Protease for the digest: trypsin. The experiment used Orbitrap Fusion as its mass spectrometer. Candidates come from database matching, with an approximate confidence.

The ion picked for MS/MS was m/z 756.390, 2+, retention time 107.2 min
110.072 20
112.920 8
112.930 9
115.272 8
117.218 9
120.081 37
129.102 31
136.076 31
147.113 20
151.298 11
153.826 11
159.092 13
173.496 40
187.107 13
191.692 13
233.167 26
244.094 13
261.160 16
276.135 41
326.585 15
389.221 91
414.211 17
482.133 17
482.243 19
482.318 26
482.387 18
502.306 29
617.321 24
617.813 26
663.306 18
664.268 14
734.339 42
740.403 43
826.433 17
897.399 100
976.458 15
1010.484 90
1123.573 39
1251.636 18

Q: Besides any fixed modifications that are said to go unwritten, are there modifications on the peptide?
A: The answer is no.

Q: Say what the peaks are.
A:
897.399  y8
389.221  b3
1010.484  y9
734.339  y7
276.135  int FQ
1123.573  y10
120.081  immonium F
136.076  immonium Y
129.102  y1-H2O
502.306  b4
233.167  a2
617.813  y11-NH3²⁺
617.321  y11-H2O²⁺
147.113  y1
1251.636  y11
663.306  y6
261.160  b2
244.094  int NE

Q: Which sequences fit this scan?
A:
1. IFQILYANEGESK: near certain

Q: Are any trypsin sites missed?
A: There are none.

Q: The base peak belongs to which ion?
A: For m/z 897.399, the assignment is y8: the last 8 residues (YANEGESK), charge 1+.